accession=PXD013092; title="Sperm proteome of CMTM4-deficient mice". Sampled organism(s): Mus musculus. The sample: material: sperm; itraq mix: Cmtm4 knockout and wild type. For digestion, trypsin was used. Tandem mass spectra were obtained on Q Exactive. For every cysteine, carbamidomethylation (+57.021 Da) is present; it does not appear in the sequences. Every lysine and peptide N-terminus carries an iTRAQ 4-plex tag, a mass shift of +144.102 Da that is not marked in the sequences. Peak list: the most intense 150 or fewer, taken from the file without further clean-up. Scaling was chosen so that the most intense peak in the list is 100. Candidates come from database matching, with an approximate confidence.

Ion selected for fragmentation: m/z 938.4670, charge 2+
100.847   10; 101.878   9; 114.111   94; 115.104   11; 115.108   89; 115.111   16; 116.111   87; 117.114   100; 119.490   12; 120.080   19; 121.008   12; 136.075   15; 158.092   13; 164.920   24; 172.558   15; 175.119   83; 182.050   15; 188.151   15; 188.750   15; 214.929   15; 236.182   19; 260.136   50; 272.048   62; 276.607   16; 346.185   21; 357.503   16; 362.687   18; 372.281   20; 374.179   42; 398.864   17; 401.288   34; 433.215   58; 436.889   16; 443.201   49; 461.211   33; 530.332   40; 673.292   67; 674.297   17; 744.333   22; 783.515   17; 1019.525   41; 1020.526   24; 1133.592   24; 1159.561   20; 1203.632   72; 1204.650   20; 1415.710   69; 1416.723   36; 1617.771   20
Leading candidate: DNSPDALSSWEELLR [very strong, 99%]
Chemical formula: C78[13C]3H126N21[15N]O29 | Calculated monoisotopic mass: 1874.9132 Da | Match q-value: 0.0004
Fragment matches: 175.119: y1, 401.288: y3, 530.332: y4, 1019.525: y8, 1203.632: y10, 1415.710: y12, 260.136: b1, 374.179: b2, 461.211: b3, 673.292: b5, 744.333: b6, 158.092: y1-NH3, 443.201: b3-H2O, 346.185: a2, 433.215: a3, 114.111: reporter ion, 115.104: reporter ion, 115.108: reporter ion, 115.111: reporter ion, 116.111: reporter ion, 117.114: reporter ion, 674.297: b5 isotope, 1020.526: y8 isotope, 1416.723: y12 isotope